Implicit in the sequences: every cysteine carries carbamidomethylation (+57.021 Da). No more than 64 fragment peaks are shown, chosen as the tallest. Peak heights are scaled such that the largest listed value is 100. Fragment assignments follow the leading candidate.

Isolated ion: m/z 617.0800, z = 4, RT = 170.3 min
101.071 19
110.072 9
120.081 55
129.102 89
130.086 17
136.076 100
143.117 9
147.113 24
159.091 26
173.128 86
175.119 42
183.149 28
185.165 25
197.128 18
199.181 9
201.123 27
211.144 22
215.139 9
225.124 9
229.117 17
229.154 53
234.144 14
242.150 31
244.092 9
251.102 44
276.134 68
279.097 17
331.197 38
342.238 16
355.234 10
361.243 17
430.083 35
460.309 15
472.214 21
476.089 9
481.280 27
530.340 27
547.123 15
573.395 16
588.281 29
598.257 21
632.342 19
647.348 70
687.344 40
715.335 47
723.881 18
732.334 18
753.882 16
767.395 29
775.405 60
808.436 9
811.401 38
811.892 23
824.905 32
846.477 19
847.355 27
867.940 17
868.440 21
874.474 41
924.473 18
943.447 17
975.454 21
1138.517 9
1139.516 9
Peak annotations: immonium Y (136.08); y1-H2O (129.10); b5 (647.35); b6 (775.41); b7 (874.47); y3 (331.20); y5 (588.28); y8 (847.36); y1 (147.11); y9 (975.45); a7 (846.48); immonium Q (101.07); y7 (732.33); y1-NH3 (130.09); y2 (234.14); LQL internal (355.23); y10 13C (1139.52); y10 (1138.52)
Peptide matches:
- LRYVDQVLQLVYKDGSPCPSK | 99%
Monoisotopic mass: 2464.2784 Da | Error: +5.0 ppm | Protein: Cation-independent mannose-6-phosphate receptor (IGF2R, P11717) | Residues: 1581-1601 | Order not shown by the fragments: L1-D5, L8-V11, G15-S16, P17-C18

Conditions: The sample analysed here came from Homo sapiens. Conditions of this sample: material: primary fibroblasts; treatment: interleukin 1-beta; extract: cytoplasmic fraction; method: Q Exactive, data-dependent, label-free. Digest: trypsin. Tandem mass spectra were obtained by HCD.